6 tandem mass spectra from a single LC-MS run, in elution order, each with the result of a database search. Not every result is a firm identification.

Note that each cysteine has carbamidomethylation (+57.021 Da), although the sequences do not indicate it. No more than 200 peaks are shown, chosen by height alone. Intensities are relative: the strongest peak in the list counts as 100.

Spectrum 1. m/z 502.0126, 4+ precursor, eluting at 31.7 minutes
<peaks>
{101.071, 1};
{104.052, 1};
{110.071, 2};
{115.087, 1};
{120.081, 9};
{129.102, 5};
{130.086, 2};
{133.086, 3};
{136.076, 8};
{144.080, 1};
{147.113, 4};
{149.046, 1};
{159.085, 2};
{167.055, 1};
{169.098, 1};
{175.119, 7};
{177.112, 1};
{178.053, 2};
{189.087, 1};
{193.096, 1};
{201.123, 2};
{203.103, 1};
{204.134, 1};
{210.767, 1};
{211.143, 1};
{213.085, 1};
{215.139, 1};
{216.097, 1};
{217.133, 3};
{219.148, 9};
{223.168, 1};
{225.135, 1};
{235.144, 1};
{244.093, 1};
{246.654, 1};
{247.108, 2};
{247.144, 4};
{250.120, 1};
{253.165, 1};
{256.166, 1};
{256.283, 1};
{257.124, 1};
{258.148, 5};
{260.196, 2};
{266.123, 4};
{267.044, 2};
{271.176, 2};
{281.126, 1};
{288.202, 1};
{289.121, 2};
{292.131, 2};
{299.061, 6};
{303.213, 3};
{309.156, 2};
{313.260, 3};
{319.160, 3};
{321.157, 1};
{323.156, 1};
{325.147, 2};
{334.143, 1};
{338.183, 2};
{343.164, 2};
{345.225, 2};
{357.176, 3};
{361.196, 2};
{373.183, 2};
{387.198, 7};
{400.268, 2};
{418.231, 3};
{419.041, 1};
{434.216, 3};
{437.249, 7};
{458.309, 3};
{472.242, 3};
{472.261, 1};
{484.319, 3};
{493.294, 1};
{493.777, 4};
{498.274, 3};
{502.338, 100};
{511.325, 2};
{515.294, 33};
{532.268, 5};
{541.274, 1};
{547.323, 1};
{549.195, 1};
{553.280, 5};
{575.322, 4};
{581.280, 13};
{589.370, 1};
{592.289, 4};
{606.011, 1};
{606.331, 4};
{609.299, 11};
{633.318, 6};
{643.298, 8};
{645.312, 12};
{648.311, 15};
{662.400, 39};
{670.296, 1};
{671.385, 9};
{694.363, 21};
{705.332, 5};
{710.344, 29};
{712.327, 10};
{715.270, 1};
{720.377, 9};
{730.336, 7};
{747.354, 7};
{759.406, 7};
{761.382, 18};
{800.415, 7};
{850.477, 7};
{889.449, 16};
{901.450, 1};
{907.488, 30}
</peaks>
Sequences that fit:
  FVYQGVHQVFEGVPDRK, 90%
Modifications: none
Intensity explained: 19%
Bond coverage: 7 of 16
Neutral mass: 2004.021 Da
Order taken from the database: F1-V2, Y3-V6, H7-F10, G12-V13, P14-D15
Fragment assignments: 515.294 y4; 694.363 b6; 120.081 Imm-F; 219.148 a2; 671.385 y6; 136.076 Imm-Y; 800.415 y7; 258.148 y4^2+; 129.102 y1-H2O; 147.113 y1; 247.144 b2; 303.213 y2; 498.274 y4-NH3; 110.071 Imm-H; 130.086 y1-NH3; 101.071 Imm-Q

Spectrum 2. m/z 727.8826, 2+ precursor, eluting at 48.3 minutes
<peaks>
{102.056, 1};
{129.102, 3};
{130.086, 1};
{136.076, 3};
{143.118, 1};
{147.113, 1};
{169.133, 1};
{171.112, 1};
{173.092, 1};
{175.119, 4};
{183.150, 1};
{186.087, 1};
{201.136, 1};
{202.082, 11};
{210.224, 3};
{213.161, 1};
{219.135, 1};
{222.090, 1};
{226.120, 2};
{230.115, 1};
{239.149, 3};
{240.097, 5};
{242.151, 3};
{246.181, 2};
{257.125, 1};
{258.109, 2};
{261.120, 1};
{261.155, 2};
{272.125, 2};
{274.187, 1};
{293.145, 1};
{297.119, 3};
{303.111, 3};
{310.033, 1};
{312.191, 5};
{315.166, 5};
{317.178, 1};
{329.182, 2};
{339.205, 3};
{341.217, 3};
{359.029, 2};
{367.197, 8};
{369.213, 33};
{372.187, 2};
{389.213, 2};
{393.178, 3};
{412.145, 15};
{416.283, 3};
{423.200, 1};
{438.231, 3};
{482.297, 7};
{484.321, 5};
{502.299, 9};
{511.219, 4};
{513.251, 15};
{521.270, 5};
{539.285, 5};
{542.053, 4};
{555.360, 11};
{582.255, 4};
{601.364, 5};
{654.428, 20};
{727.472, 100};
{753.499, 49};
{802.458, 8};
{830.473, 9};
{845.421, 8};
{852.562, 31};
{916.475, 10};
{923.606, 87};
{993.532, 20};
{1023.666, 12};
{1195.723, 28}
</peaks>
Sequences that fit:
  SNLFYTQVLQNK, 90%
Modifications: none
Intensity explained: 12%
Bond coverage: 9 of 11
Neutral mass: 1453.751 Da
Order taken from the database: S1-N2, T6-Q7
Fragment assignments: 993.532 y8; 202.082 b2; 502.299 y4; 830.473 y7; 315.166 b3; 601.364 y5; 136.076 Imm-Y; 129.102 y1-H2O; 389.213 y3; 261.155 y2; 372.187 y3-NH3; 147.113 y1; 130.086 y1-NH3
Further peaks fit a co-eluting peptide: EQGDVAVVVAPVLR/2 at m/z 726.41, with 175.119 y1; 258.109 b2; 484.321 y4; 555.360 y5; 654.428 y6; 753.499 y7; 852.562 y8; 923.606 y9

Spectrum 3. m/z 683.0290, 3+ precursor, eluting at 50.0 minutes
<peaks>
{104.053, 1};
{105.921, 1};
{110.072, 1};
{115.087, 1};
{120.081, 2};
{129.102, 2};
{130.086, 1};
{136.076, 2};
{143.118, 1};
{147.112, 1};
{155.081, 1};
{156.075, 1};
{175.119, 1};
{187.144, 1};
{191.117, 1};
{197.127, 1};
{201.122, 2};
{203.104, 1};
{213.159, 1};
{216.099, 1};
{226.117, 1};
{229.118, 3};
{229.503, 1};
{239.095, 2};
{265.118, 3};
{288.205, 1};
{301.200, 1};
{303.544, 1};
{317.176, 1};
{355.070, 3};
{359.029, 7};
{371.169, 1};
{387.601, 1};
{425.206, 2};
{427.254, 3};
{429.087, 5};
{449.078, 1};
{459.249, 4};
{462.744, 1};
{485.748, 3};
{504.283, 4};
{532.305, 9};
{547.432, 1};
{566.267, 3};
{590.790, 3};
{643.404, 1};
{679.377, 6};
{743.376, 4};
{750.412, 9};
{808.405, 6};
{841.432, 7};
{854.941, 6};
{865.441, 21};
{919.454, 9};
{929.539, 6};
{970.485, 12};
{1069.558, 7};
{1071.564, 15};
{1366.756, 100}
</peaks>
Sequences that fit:
  VEIKQQDEVIDAFGNTIK, 99%
Modifications: none
Intensity explained: 29%
Bond coverage: 9 of 17
Neutral mass: 2046.065 Da
Order taken from the database: V1-E2, I3-D7, G14-I17
Fragment assignments: 865.441 y8; 970.485 b8; 750.412 y7; 532.305 y5; 1069.558 b9; 841.432 b7; 679.377 y6; 229.118 b2; 485.748 b8^2+; 201.122 a2; 129.102 y1-H2O; 120.081 Imm-F; 147.112 y1; 130.086 y1-NH3

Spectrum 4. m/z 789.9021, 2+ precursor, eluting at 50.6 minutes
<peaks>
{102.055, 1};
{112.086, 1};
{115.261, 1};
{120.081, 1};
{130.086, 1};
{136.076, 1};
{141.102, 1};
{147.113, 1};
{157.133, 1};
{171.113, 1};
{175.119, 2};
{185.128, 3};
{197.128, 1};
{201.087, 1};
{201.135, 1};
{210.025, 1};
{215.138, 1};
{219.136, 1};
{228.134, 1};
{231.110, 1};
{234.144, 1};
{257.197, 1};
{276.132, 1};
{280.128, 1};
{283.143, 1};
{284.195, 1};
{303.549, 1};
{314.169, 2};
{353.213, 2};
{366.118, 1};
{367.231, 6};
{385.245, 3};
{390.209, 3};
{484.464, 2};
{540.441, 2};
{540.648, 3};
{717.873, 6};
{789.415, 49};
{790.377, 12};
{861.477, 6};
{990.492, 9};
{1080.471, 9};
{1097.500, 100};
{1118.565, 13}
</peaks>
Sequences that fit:
  IAEFQEEVQSLASK, 90%
Modifications: none
Intensity explained: 15%
Bond coverage: 7 of 13
Neutral mass: 1577.790 Da
Order taken from the database: I1-A2, E7-A12
Fragment assignments: 1118.565 y10; 990.492 y9; 861.477 y8; 185.128 b2; 314.169 b3; 157.133 a2; 234.144 y2; 120.081 Imm-F; 147.113 y1; 130.086 y1-NH3; 102.055 Imm-E

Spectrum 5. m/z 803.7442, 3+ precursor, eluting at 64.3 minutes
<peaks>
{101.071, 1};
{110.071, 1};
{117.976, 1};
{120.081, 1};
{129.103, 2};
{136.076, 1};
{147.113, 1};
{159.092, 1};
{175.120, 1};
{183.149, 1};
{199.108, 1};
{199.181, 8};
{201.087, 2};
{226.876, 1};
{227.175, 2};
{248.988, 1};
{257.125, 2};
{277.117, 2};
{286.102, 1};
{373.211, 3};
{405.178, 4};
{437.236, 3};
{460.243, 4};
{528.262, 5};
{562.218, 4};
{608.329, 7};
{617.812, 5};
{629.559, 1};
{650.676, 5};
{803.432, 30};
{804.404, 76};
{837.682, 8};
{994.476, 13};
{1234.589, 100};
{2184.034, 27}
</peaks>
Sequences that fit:
  LISDTFEQLKPGLSSFADSPEK, 60%
Neutral mass: 2408.211 Da
Fragment assignments: 1234.589 y12; 199.181 a2; 617.812 y12^2+; 460.243 y4; 405.178 int FEQ; 373.211 y3; 227.175 b2; 277.117 int FE; 129.103 y1-H2O; 147.113 y1; 120.081 Imm-F; 101.071 Imm-Q

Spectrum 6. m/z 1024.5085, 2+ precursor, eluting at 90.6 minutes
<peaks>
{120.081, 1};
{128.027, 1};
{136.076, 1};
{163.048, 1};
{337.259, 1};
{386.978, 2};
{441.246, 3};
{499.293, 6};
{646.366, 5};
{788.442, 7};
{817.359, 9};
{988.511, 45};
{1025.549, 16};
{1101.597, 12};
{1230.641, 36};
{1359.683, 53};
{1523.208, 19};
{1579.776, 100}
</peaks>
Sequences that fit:
  TGGGPVGYEEIAEAAFGPLGR, 90%
Modifications: none
Intensity explained: 84%
Bond coverage: 8 of 20
Neutral mass: 2047.002 Da
Order taken from the database: T1-V6, G7-Y8, A12-E13, G17-R21
Fragment assignments: 1579.776 y15; 1359.683 y13; 988.511 y10; 1230.641 y12; 1101.597 y11; 788.442 y8; 499.293 y5; 646.366 y6; 136.076 Imm-Y; 120.081 Imm-F

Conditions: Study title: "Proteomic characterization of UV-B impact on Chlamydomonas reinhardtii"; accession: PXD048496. Species of origin: Chlamydomonas reinhardtii. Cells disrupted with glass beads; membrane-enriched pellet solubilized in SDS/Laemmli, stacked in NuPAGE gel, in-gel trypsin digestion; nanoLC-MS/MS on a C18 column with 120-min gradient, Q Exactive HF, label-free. Sample conditions: material: cells, membrane-enriched pellet; treatment: UV-B; time: 16 h; medium: High Salt Medium. Proteolytic enzyme: trypsin. Source instrument: Q Exactive HF.